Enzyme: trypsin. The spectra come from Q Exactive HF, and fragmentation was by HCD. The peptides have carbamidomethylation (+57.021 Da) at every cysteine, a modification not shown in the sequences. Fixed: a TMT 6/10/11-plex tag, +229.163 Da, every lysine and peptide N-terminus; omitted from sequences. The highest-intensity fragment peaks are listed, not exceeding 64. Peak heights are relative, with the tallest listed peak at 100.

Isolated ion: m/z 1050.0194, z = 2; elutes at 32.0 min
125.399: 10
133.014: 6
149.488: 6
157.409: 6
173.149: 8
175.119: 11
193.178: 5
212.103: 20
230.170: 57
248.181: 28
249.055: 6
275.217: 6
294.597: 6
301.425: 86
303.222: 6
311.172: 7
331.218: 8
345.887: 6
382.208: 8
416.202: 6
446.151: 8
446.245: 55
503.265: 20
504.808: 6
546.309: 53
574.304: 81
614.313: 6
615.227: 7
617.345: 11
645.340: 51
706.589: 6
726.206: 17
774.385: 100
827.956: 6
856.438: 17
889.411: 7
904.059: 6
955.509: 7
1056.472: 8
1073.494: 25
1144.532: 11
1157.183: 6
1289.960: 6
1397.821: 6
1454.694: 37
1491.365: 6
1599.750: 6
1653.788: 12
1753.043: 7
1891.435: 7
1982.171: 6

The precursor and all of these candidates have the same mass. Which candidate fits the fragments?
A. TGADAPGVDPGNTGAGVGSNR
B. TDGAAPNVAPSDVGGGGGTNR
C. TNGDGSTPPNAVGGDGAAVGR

B, peptide TDGAAPNVAPSDVGGGGGTNR. Count of matched b and y ions: 5 for A, 14 for B and 4 for C.

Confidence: almost certain, 99%
Assigned peaks:
175.12,y1
774.39,y9
889.41,y10
1073.49,y12
1144.53,y13
1454.69,y16
1653.79,y19
331.22,b1
446.25,b2
503.27,b3
574.30,b4
645.34,b5
856.44,b7
955.51,b8
1056.47,y12-17
303.22,a1
546.31,a4
617.35,a5
212.10,internal PN
311.17,internal PNV
382.21,internal APNV
230.17,cleaved tag